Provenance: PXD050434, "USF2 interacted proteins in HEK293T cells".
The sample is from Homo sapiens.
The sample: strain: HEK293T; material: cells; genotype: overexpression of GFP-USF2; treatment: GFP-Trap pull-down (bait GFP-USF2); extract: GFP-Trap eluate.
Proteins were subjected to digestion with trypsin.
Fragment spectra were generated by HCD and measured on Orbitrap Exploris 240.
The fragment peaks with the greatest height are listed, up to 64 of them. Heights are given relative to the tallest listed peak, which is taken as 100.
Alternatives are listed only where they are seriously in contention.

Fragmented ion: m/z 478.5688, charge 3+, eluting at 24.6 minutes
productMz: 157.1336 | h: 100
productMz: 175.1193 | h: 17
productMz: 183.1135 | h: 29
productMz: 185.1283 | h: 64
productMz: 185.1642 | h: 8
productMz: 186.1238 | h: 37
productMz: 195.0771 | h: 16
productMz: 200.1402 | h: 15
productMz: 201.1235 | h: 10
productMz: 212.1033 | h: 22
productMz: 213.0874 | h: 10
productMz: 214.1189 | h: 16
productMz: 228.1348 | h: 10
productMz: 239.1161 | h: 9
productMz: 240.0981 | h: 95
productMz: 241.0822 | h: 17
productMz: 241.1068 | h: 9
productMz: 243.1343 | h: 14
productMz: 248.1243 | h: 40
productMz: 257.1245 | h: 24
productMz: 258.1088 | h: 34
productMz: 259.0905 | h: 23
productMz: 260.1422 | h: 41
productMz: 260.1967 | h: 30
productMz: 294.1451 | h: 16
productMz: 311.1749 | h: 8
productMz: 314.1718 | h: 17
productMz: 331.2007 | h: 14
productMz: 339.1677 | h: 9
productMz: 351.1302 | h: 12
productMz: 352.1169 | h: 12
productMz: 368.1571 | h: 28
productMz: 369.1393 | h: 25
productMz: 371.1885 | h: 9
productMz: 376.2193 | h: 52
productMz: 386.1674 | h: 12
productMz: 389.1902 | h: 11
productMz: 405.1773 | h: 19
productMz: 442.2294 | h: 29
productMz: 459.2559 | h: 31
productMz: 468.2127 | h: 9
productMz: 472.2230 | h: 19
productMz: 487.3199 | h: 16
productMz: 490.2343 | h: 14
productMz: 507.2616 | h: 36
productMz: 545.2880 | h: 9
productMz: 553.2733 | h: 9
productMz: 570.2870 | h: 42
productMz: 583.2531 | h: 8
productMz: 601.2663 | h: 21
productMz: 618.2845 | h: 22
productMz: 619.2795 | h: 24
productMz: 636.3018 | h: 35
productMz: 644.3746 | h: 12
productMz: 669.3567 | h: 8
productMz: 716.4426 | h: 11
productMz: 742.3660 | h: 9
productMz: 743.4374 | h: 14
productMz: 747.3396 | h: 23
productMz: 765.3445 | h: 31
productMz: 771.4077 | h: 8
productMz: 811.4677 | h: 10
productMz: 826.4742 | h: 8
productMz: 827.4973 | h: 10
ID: ALEQQVEEMKTQ
Probability: 0.99
Modifications: none
Monoisotopic mass: 1432.6868 Da
Explained intensity: 40%
Bond coverage: 9 of 11
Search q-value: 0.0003
Protein: Myosin-9 (MYH9, P35579)
Position in protein: 1529-1540
Species: Homo sapiens
Termini: one end was not made by the enzyme
Residues whose order the peaks leave open: A1-L2, T11-Q12
Marked peaks: 157.1336 = a2, 185.1283 = b2, 376.2193 = y3, 570.2870 = b5, 248.1243 = y2, 507.2616 = y4, 636.3018 = y5, 765.3445 = y6, 442.2294 = b4, 368.1571 = int EQQ-H2O, 619.2795 = y5-NH3, 747.3396 = y6-H2O, 314.1718 = b3, 490.2343 = y4-NH3, 386.1674 = int EQQ, 669.3567 = b6